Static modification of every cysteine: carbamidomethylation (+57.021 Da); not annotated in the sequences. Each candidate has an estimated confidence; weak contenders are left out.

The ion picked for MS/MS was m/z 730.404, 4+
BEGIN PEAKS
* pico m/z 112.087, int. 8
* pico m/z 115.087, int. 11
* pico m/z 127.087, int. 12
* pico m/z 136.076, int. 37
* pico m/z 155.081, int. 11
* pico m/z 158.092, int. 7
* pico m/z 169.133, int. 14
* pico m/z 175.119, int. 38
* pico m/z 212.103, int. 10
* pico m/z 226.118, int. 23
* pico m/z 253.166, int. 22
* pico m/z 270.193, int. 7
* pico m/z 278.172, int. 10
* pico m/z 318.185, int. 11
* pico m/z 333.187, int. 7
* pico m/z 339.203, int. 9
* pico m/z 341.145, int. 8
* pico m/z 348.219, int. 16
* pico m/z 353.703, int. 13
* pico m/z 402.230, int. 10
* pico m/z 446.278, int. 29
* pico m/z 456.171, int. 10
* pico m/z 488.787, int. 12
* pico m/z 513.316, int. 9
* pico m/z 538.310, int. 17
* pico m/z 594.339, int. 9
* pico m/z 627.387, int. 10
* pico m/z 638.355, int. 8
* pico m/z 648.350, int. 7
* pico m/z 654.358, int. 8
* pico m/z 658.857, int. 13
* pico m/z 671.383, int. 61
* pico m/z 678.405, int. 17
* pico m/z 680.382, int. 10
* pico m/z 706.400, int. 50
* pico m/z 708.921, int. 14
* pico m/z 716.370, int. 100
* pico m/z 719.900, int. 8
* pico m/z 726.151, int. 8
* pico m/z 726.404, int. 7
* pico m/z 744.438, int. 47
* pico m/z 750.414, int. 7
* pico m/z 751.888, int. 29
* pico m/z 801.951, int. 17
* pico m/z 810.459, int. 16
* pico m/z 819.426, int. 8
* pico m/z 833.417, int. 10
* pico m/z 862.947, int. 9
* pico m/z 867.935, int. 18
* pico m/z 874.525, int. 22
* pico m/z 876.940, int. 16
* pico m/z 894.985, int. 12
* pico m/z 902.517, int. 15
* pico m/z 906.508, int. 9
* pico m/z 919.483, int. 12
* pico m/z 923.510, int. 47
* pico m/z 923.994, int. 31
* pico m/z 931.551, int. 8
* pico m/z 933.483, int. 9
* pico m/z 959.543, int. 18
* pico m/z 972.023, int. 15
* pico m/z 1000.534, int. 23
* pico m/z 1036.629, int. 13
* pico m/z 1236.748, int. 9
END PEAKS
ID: LRERPAPVGPGGEDAYSLLLRPQLGTR [99%]
Modified residues: none
Monoisotopic mass: 2917.5886 Da
Explained intensity: 75%
Backbone bonds with an ion: 15 of 26
Neutral mass: 2917.587 Da
Ions assigned: b14++ = 716.370 | y6 = 671.383 | b6-NH3 = 706.400 | y13++ = 744.438 | y1 = 175.119 | Y immonium = 136.076 | b15++ = 751.888 | y19++ = 1000.534 | internal PQ = 226.118 | b2-NH3 = 253.166 | b17-H2O++ = 867.935 | b9-NH3 = 959.543 | y14++ = 801.951 | b4-NH3 = 538.310 | y7-NH3 = 810.459 | b17++ = 876.940 | y18++ = 972.023 | b8-NH3 = 902.517 | y12++ = 708.921 | b6-NH3++ = 353.703 | y9-NH3 = 1036.629 | b13++ = 658.857 | b2-NH3++ = 127.087 | y16++ = 894.985 | b9++ = 488.787 | b5-NH3++ = 318.185 | internal GP = 155.081 | b4++ = 278.172 | b16++ = 833.417 | y11++ = 627.387 | internal PGGED = 456.171 | internal GPG = 212.103 | b7-NH3++ = 402.230 | internal PQL = 339.203 | b12++ = 594.339 | b18++ = 933.483 | y11-NH3 = 1236.748 | prec-NH3++++ = 726.151 | internal PGGE = 341.145 | y6-NH3 = 654.358 | R-NH3 immonium = 112.087 | y18+++ = 648.350 | b2 = 270.193 | y3 = 333.187 | prec-NH3++++ isotope = 726.404 | y1-NH3 = 158.092

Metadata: The sample: run type: standard. Ions fragmented via HCD. Sample: chemically synthesised peptides.